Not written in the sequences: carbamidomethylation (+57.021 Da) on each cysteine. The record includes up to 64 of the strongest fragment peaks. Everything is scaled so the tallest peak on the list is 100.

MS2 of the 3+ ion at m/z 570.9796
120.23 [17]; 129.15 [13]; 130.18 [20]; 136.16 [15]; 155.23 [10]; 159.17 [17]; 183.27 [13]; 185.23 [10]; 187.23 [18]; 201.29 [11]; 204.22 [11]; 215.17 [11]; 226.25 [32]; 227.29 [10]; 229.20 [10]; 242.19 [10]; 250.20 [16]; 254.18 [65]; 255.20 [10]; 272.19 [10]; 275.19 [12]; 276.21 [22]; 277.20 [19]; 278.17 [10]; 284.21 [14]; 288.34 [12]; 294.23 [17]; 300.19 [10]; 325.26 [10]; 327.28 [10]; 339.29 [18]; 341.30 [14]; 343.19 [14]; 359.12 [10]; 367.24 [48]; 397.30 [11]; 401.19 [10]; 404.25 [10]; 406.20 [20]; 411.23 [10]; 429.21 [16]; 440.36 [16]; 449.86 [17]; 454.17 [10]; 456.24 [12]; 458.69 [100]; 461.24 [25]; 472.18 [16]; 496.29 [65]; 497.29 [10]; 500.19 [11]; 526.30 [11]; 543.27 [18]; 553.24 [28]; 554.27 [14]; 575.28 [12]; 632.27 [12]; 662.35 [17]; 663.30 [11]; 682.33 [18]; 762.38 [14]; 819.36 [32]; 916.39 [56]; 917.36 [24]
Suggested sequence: [+26.0157]-NLIEWLPGSTIWAGK 90%
Theoretical neutral mass: 1709.9141 Da; Intensity explained: 44%; Cleavages seen: 10 of 14; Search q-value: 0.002; Order not shown by the fragments: N1-L2, S9-I11, G14-K15
Fragment ions: 458.69 (y9^2), 496.29 (b4), 254.18 (b2), 916.39 (y9), 367.24 (b3), 226.25 (a2), 819.36 (y8), 461.24 (y4), 917.36 (y9 13C), 682.33 (b5), 159.17 (imm(W)), 762.38 (y7), 275.19 (y3), 204.22 (y2), 497.29 (b4 13C)

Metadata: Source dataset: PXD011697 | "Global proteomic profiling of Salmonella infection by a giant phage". The sample was prepared from Salmonella phage SPN3US. Sample details: material: cells; medium: M9CA medium with glucose. Enzyme used for proteolysis: trypsin. The peptides were measured on Orbitrap Fusion Lumos. MS2 resolution: low (0.5 m/z tolerance).